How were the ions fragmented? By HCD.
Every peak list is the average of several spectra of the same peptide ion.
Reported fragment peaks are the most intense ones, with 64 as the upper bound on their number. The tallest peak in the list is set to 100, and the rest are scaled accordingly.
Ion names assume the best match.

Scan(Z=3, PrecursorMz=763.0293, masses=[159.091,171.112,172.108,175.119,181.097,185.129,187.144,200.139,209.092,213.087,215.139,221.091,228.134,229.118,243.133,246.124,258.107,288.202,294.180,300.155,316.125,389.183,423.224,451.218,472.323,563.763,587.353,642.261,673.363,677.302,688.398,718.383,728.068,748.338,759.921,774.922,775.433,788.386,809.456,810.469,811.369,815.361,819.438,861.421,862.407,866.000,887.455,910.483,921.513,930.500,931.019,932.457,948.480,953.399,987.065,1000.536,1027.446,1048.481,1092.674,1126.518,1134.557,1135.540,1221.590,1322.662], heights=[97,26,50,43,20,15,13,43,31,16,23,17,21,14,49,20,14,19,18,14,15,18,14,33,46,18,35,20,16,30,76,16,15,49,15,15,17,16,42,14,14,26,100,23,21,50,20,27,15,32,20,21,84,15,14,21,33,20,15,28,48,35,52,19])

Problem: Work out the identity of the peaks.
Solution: 159.091 W immonium, 175.119 y1+, 185.129 int(AL), 221.091 b2+, 288.202 y2+, 294.180 y5++, 300.155 int(DAL), 316.125 int(WE), 389.183 b4-H2O+, 472.323 y4+, 587.353 y5+, 688.398 y6+, 819.438 y7+, 948.480 y8+, 953.399 b9+, 1048.481 b10-H2O+, 1134.557 y9+, 1221.590 y10+

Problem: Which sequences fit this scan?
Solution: YGVSVTDAC(+57.02)ISWEMTDALLR (99%)